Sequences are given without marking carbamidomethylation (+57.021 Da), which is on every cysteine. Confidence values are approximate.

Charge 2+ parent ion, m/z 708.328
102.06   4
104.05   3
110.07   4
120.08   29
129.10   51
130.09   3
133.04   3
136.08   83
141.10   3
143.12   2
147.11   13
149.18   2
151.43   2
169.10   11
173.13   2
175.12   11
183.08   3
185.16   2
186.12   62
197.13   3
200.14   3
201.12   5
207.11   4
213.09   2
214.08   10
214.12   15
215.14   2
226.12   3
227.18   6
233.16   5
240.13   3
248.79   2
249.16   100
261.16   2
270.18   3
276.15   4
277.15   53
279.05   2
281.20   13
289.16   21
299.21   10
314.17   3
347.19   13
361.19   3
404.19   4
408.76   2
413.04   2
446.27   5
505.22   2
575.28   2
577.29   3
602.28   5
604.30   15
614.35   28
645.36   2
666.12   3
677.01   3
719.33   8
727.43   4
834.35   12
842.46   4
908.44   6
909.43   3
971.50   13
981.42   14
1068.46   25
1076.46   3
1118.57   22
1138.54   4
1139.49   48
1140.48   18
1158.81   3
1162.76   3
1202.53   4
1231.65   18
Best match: YLASFDDSIDNR
P(correct): 0.99
Competing matches: -
PTMs: none
Monoisotopic mass: 1414.6365 Da
Bonds covered: 9 of 11
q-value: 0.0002
Measured neutral mass: 1414.641 Da
Identified fragments: [(175.12, "y1+"), (289.16, "y2+"), (404.19, "y3+"), (604.30, "y5+"), (719.33, "y6+"), (834.35, "y7+"), (981.42, "y8+"), (1068.46, "y9+"), (1139.49, "y10+"), (277.15, "b2+"), (249.16, "a2+"), (173.13, "int(SI-CO)"), (201.12, "int(SI)"), (120.08, "imm(F)"), (136.08, "imm(Y)")]

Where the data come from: The sample material stems from Trichoplax sp. H2. Sample conditions: material: whole animals. Enzyme used for proteolysis: trypsin. Fragmentation by HCD; spectra measured on Q Exactive.